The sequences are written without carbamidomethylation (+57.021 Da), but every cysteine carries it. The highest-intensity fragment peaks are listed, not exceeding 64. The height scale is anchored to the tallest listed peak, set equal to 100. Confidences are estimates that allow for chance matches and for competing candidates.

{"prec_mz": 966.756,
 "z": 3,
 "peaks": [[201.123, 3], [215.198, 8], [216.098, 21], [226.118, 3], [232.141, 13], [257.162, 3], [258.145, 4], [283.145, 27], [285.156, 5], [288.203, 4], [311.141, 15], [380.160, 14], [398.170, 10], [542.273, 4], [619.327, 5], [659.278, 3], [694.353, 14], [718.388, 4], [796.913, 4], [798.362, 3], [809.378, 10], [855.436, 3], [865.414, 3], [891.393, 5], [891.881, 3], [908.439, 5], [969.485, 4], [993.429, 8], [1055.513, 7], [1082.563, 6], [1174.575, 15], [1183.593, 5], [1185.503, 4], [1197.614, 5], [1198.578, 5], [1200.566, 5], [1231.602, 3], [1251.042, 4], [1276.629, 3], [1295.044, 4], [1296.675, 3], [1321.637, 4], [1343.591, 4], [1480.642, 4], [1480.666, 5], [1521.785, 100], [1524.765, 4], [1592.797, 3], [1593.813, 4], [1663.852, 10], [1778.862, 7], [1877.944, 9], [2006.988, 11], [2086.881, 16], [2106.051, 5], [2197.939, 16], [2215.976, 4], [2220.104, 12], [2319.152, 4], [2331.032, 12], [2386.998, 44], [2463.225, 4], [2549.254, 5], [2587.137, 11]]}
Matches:
- FYSIGDQTGFGEDHCQFVDSFLDGR at M+1, probability 90%
Modifications: only the fixed ones; Chemical formula: C128H177N33O43S; Explained intensity: 42%; Backbone bonds with an ion: 15 of 24; Measured neutral mass: 2897.246 Da (M+1 peak)
Assignments:
232.141,y2
694.353,y6
809.378,y7
908.439,y8
1055.513,y9
1183.593,y10
1343.591,y11
1480.666,y12
798.362,y13^2
891.393,y15^2
993.429,y17^2
2086.881,y18
2386.998,y21
2587.137,y23
311.141,b2
398.170,b3
2197.939,y19-NH3
1185.503,y21-NH3^2
380.160,b3-H2O
283.145,a2
201.123,internal SI
258.145,internal SIG

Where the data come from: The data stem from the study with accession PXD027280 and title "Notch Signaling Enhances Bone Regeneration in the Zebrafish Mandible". Sample source (organism): Danio rerio. Experimental condition: material: regenerating mandible tissue. Digestion: trypsin. Acquired on Q Exactive HF. These are deconvoluted peaks, so an ion of higher charge, the precursor included, can appear at its 1+ m/z.